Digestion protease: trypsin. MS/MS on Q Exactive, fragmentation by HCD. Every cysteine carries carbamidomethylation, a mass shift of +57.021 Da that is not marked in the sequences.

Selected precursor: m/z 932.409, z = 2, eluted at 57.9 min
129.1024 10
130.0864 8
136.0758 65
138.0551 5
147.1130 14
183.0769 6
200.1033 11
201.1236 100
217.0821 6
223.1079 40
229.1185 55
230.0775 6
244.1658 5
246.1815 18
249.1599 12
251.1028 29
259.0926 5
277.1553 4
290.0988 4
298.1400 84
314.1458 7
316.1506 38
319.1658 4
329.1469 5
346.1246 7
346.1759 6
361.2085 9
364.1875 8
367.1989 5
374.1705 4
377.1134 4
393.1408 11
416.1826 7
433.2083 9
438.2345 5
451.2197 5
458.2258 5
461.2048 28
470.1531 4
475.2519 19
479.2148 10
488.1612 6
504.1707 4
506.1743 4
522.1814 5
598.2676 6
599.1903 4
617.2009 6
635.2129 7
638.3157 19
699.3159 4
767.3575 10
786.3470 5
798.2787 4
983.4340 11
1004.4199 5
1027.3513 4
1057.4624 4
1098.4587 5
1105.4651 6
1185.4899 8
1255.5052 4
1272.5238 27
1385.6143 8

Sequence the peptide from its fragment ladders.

The precursor's neutral mass is 1862.803 Da, given m/z 932.409 and charge 2+.

The y series is read from the C-terminus and starts from water plus a proton (19.018):
y1 147.1130: +128.0952 = K
y2 246.1815: +99.0685 = V
y3 361.2085: +115.0270 = D
y4 475.2519: +114.0434 = N
y5 638.3157: +163.0638 = Y
y6 767.3575: +129.0418 = E
y8 983.4340: +216.0765 = a gap, perhaps D + T, or E + S
y9 1098.4587: +115.0247 = D
y10 1185.4899: +87.0312 = S
y11 1272.5238: +87.0339 = S
y12 1385.6143: +113.0905 = L/I
Subtract the last y ion from the whole peptide (MH+): 478.20 = a stretch of undetermined residues

b ions read from the N-terminal end; the starting point is a proton (1.007):
b2 229.1185: +228.1112 = a gap, perhaps D + L/I, or E + V, or M + P
b3 316.1506: +87.0321 = S
b4 479.2148: +163.0642 = Y

That gives {228.1112}SYLSSD{216.0765}EYNDVK; these steps do not settle the rest. Read L as L or I.

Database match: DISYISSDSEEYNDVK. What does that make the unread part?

228.1112 Da is DI, whose residues add up to 228.111.
216.0765 Da is SE, whose residues add up to 216.075.
Peptide mass: 1862.806 Da (calculated).

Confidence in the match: very strong, 99%
Matched peaks:
129.1024 y1-18
130.0864 y1-17
136.0758 immonium Y
147.1130 y1
201.1236 a2
217.0821 SE internal
223.1079 SY-28 internal
229.1185 b2
230.0775 ND internal
246.1815 y2
249.1599 YI-28 internal
251.1028 SY internal
259.0926 EE internal
277.1553 YI internal
290.0988 SSD internal
298.1400 b3-18
316.1506 b3
329.1469 NDV internal
346.1246 SEE internal
346.1759 ISY-18 internal
361.2085 y3
364.1875 ISY internal
393.1408 YND internal
451.2197 a4
458.2258 y4-17
461.2048 b4-18
475.2519 y4
479.2148 b4
522.1814 EYND internal
638.3157 y5
767.3575 y6
983.4340 y8
1098.4587 y9
1185.4899 y10
1255.5052 y11-17
1272.5238 y11
1385.6143 y12